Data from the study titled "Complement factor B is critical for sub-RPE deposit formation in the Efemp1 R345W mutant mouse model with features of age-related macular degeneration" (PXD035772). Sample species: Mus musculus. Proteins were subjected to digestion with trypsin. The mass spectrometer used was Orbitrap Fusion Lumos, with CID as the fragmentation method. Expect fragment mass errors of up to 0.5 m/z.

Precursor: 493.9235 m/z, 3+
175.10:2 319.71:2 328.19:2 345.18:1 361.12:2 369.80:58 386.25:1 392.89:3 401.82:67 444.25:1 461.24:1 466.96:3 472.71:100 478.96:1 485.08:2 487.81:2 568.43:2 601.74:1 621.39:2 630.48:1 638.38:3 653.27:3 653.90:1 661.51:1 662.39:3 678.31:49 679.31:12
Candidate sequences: {"(+229.16)-DFADM(+15.99)PNLRR": 0.98}
Modified residues: a TMT 6/10/11-plex tag on the N-terminus and oxidation on M5 | Formula: C60[13C]4H103N18[15N]O19S | Monoisotopic mass: 1478.7503 Da | Matched intensity: 43% | Backbone bonds with an ion: 3 of 9 | Source protein: Mimecan (Ogn, Q62000) | Organism: Mus musculus | Observed mass: 1478.749 Da | Order taken from the database: D1-D4, P6-R9
Fragment annotation: y1 +R 175.10, y5++ 328.19, y6++ +M(+15.99) 401.82, b4 678.31, b9++ 653.27, y5-NH3 638.38, y6-H2O++ 392.89, b4 13C 679.31